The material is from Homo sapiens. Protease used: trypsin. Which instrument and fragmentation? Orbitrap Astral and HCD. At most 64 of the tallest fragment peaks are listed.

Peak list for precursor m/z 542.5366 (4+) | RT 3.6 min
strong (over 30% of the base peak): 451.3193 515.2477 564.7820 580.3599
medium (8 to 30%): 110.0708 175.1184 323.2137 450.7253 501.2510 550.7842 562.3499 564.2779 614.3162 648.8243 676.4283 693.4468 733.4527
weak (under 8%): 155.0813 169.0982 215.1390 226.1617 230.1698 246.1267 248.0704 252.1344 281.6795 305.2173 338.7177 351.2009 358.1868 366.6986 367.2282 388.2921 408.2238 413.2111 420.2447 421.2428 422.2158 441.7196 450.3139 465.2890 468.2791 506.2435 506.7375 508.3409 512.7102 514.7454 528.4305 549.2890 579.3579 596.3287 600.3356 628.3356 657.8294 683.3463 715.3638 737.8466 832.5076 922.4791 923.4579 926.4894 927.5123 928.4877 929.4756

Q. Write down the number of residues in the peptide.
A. It contains 14 residues.

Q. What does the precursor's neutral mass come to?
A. Evaluating 4 × (m/z − 1.00728) gives 2166.117 Da.

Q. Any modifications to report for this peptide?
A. Yes, this peptide carries a TMTpro tag on the N-terminus, carbamidomethylation on C11 and a TMTpro tag on K14.

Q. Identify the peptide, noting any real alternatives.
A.
#1 [TMTpro]-DAHSQGEVVSC[Carbamidomethyl]LEK[TMTpro] (confidence 99%)

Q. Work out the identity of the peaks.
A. 515.2477 is b7^2, 564.7820 is b8^2, 451.3193 is y1, 580.3599 is y2, 648.8243 is b10-18^2, 614.3162 is b9^2, 450.7253 is b6^2, 693.4468 is y3, 110.0708 is imm. H, 562.3499 is y2-18, 413.2111 is b5-18^2, 600.3356 is a3, 506.2435 is b7-18^2, 628.3356 is b3, 422.2158 is b5^2, 281.6795 is y2-18^2, 248.0704 is int. SC[Carbamidomethyl], 715.3638 is b4, 657.8294 is b10^2, 506.7375 is b7-17^2, 226.1617 is y1^2, 737.8466 is b11^2, 358.1868 is b4^2, 441.7196 is b6-18^2

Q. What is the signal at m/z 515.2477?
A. For m/z 515.2477, the assignment is b7^2: the first 7 residues (DAHSQGE), charge 2+.

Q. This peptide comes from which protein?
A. Golgi apparatus protein 1 (GLG1, Q92896), residues 259 to 272.